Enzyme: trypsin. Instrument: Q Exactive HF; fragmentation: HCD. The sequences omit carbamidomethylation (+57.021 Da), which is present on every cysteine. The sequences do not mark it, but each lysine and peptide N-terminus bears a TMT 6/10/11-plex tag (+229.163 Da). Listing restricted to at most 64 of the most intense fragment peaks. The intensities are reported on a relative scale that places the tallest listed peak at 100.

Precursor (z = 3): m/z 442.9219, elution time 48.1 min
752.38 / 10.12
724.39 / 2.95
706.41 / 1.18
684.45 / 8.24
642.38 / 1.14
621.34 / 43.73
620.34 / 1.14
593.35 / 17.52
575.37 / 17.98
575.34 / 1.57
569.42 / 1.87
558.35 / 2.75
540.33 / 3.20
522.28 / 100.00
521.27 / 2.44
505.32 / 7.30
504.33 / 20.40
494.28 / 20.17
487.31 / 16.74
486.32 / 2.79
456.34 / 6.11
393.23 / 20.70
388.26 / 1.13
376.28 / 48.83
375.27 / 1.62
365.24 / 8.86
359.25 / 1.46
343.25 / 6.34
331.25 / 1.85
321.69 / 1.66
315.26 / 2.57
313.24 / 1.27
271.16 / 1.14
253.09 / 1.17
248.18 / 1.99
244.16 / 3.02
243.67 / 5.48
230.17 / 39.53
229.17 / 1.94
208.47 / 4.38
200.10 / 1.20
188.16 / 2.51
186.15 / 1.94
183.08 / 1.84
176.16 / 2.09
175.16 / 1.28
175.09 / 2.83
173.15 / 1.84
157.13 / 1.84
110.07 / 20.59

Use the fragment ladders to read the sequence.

Precursor m/z 442.9219, charge 3+, neutral mass 1325.744 Da.

Stepping through the y ions from the C-terminus, beginning from water plus a proton (19.018):
y1 376.28: +357.26 = K(+229.16)
y2 504.33: +128.05 = Q
y3 575.37: +71.04 = A
y4 706.41: +131.04 = M
What remains between the final y ion and the whole peptide (MH+)? 620.34 = an unassigned stretch

b ions, from the N-terminus, starting at a proton (1.007):
b1 393.23: +392.22 = Y with the terminal +229.16
b2 522.28: +129.05 = E
b3 621.34: +99.06 = V
b4 752.38: +131.04 = M
Last b ion to MH+ minus water: 556.36 = an unassigned stretch

Peptide matched to the spectrum: YEVMAQK, computed mass 1325.742 Da.

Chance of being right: 0.99
Assigned peaks: 376.28 = y1, 504.33 = y2, 575.37 = y3, 706.41 = y4, 393.23 = b1, 522.28 = b2, 621.34 = b3, 752.38 = b4, 359.25 = y1-NH3, 486.32 = y2-H2O, 487.31 = y2-NH3, 244.16 = y2-NH3^2, 558.35 = y3-NH3, 365.24 = a1, 494.28 = a2, 593.35 = a3, 724.39 = a4, 200.10 = int(AQ), 230.17 = cleaved tag